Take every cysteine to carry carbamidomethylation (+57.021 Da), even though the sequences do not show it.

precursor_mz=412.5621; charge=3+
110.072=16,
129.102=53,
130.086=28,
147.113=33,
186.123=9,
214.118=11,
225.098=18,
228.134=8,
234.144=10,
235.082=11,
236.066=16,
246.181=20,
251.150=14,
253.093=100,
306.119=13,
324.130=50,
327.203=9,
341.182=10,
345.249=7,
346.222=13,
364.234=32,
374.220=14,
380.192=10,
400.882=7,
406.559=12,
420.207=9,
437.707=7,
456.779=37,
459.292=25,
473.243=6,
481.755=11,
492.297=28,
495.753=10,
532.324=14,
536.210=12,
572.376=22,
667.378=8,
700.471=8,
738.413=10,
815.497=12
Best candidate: DHAPDKLNVVK (prob. 99%)
Elemental formula: C54H90N16O17; Calculated mass: 1234.6670 Da; Precursor error: -2.0 ppm; Share of listed intensity explained: 81%; Observed mass: 1234.664 Da
Matched peaks: immonium H at 110.07, y1-H2O at 129.10, y1-NH3 at 130.09, y1 at 147.11, int. NV-CO at 186.12, int. NV at 214.12, a2 at 225.10, int. LN at 228.13, b2-H2O at 235.08, y2 at 246.18, b2 at 253.09, b3-H2O at 306.12, b3 at 324.13, int. LNV at 327.20, int. PDK at 341.18, y3 at 345.25, y10 3+ at 374.22, b7-H2O 2+ at 380.19, precursor-H2O 3+ at 406.56, b8-NH3 2+ at 437.71, y8 2+ at 456.78, y4 at 459.29, y9 2+ at 492.30, b9 2+ at 495.75, b5 at 536.21, y5 at 572.38, int. PDKLNV at 667.38, y6 at 700.47, y7 at 815.50

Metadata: The sample is from Homo sapiens. The spectra were recorded with HCD fragmentation.